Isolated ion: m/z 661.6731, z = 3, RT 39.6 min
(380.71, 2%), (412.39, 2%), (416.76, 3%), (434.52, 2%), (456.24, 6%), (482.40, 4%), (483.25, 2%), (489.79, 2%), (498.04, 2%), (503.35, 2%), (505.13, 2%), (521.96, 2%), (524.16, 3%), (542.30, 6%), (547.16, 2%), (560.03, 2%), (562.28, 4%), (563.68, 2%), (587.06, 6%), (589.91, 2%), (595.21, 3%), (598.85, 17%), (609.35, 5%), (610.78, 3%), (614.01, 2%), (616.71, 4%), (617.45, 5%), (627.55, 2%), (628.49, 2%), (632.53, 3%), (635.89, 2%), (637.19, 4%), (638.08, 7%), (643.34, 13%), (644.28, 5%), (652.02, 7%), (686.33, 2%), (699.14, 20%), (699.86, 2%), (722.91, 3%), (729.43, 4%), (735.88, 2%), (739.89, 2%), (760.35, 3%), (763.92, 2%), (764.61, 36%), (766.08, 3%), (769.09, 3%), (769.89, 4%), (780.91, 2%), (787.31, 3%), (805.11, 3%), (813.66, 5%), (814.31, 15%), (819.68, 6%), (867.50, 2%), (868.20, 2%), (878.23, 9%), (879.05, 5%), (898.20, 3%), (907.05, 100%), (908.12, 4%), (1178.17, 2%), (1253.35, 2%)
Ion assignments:
ion	m/z
y10^2	598.85
y12^2	699.14
y13^2	764.61
y14^2	814.31
y15^2	878.23
y16^2	907.05
b5	456.24
b8	787.31
b12^2	617.45
Assignment: AVGEVMSIGQNFKEAFQK
Probability: 90%
Modified residues: none
Calculated mass: 1981.9931 Da
Error: +2.2 ppm
Matched intensity: 54%
Cleavages seen: 7 of 17
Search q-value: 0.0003
Neutral mass: 1981.997 Da
Stretches of unproven order: A1-V2, S7-I8, G9-F12, K13-K18

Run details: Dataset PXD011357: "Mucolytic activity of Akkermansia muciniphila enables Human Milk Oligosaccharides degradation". The sample under study is from Akkermansia muciniphila ATCC BAA-835. Sample conditions: strain: Muc T (ATCC BAA-835); material: cells; genotype: wild type; medium: basal medium with 0.5% purified mucin; time: 15 h. The protease used was trypsin. Tandem mass spectra were obtained on LTQ Orbitrap by means of CID fragmentation. The fragment scans are low resolution (about ±0.5 m/z).